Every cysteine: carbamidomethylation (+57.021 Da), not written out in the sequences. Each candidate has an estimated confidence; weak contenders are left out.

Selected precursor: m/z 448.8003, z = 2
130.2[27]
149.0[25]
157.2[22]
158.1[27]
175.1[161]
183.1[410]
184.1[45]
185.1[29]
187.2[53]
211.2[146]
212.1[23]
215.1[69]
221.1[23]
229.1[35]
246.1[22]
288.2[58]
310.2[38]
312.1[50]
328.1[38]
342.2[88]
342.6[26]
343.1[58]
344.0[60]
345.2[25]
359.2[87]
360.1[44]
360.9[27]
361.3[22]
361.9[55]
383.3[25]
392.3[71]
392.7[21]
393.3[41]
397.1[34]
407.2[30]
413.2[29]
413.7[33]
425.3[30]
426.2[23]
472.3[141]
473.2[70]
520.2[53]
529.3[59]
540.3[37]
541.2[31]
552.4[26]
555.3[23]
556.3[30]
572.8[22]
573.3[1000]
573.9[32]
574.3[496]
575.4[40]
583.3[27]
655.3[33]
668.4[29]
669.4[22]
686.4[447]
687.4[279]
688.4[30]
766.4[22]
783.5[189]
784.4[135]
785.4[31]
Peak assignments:
m/z 175.1: y(1)+ +R
m/z 246.1: y(2)+ +A
m/z 359.2: y(3)+ +I
m/z 472.3: y(4)+ +I
m/z 573.3: y(5)+ +T
m/z 686.4: y(6)+ +I
m/z 783.5: y(7)+ +P
m/z 211.2: b(2)+ +LP
m/z 425.3: b(4)+ +IT
m/z 158.1: y(1)-NH3+
m/z 229.1: y(2)-NH3+
m/z 342.2: y(3)-NH3+
m/z 556.3: y(5)-NH3+
m/z 668.4: y(6)-H2O+
m/z 407.2: b(4)-H2O+
m/z 520.2: b(5)-H2O+
m/z 183.1: a(2)+
ID: LPITIIAR
ID confidence: very high
Molecular formula: C42H77N11O10; Theoretical neutral mass: 895.5855 Da; Precursor mass error: +0.6 ppm; Share of listed intensity explained: 54%; Source protein: Glycosyl transferase, family 2 (Tery_1492, Q115P5); Organism: Trichodesmium erythraeum; Neutral mass: 895.586 Da; Order taken from the database: none

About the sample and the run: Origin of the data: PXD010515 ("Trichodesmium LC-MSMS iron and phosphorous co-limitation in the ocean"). Sample from Trichodesmium erythraeum IMS101. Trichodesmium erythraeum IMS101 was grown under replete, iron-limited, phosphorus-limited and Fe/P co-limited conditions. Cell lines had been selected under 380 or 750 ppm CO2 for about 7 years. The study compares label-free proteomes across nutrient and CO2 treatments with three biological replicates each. Sample conditions: strain: IMS101. Peptides were produced with trypsin as the protease. Instrument: Orbitrap Fusion. MS2 resolution: low (0.5 m/z tolerance).